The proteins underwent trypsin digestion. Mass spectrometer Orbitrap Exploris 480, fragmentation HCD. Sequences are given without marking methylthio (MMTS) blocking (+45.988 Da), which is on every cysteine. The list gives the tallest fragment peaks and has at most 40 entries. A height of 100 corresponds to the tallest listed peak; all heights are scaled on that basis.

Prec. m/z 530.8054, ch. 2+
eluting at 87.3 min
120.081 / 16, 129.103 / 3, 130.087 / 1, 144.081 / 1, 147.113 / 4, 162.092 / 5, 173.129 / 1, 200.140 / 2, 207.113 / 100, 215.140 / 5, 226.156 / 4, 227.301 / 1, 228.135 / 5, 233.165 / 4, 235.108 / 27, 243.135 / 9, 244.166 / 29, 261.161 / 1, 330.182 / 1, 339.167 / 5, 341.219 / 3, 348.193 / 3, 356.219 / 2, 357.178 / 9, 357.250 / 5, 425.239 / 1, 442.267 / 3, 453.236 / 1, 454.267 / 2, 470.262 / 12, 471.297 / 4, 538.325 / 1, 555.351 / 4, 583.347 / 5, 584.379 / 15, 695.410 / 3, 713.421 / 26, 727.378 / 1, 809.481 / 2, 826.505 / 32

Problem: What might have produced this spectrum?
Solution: SFLELNLPK - 99%

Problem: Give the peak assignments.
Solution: 120.081 imm. F | 129.103 y1-H2O | 130.087 y1-NH3 | 147.113 y1 | 200.140 LN-CO internal | 207.113 a2 | 215.140 LE-CO internal | 226.156 y2-H2O | 228.135 LN internal | 233.165 FL-CO internal | 235.108 b2 | 243.135 LE internal | 244.166 y2 | 261.161 FL internal | 330.182 b3-H2O | 339.167 ELN-H2O internal | 341.219 LNL internal | 348.193 b3 | 356.219 LEL internal | 357.178 ELN internal | 357.250 y3 | 454.267 y4-NH3 | 470.262 LELN internal | 471.297 y4 | 584.379 y5 | 695.410 y6-H2O | 713.421 y6 | 809.481 y7-NH3 | 826.505 y7

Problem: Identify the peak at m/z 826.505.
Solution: At m/z 826.505: y7, corresponding to the last 7 residues (LELNLPK), charge 1+.

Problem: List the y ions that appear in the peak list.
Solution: y1, y2, y3, y4, y5, y6 and y7.